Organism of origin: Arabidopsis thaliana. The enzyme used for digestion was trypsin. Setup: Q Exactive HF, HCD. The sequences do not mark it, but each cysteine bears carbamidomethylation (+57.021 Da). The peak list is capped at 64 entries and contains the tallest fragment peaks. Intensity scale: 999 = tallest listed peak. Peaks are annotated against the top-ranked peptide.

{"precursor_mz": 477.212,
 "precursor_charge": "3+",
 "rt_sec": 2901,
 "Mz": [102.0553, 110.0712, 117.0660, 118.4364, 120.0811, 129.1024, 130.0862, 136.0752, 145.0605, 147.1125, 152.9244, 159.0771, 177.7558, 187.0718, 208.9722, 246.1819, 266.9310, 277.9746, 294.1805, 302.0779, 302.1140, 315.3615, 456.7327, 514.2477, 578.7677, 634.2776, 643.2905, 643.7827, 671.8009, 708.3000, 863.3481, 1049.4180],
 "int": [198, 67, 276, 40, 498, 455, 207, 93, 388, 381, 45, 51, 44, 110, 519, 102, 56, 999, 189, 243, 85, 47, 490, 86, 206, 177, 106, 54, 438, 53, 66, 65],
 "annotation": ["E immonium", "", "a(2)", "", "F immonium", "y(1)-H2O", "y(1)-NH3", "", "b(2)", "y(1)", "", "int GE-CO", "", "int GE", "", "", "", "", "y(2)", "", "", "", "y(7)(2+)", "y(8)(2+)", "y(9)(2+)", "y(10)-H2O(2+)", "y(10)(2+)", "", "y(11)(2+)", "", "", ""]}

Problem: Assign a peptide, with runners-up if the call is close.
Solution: SGEEDEREGFFK, probability 99%

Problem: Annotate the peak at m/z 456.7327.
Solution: The peak at m/z 456.7327 is assigned to y(7)(2+), which represents the last 7 residues (EREGFFK), charge 2+.